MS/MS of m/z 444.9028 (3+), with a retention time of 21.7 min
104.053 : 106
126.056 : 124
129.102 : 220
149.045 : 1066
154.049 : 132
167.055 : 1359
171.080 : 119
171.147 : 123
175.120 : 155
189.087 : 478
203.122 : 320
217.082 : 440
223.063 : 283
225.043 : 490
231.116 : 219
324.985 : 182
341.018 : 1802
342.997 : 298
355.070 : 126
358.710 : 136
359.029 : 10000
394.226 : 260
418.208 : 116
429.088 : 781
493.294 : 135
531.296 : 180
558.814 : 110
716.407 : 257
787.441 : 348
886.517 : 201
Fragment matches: 175.120: y1, 418.208: y3, 531.296: y4, 716.407: y6, 358.710: y6++, 787.441: y7, 394.226: y7++, 886.517: y8, 493.294: y9++, 558.814: y10++, 217.082: b2, 189.087: a2, 104.053: imm. M
Likeliest peptide: SEMVVAGKLQDR
Confidence in the match: fairly high, 90%
Mods: none
Molecular formula: C55H97N17O19S
Monoisotopic mass: 1331.6867 Da
Precursor error: -0.1 ppm
Bonds covered: 8 of 11
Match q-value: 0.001
Protein match: Inter-alpha-trypsin inhibitor heavy chain H4 (ITIH4, Q14624)
Position in protein: 489-500
Neutral mass: 1331.687 Da

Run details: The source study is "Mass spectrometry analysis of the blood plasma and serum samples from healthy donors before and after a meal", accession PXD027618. Derived from Homo sapiens. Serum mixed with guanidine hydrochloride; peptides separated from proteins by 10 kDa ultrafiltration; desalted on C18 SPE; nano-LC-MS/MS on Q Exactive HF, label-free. Recorded for this sample: material: blood serum; clinical group: healthy; extract: endogenous peptides (below 10 kDa ultrafiltrate, C18 desalted). Enzyme field: none; sample not digested. Note that the instrument was Q Exactive HF.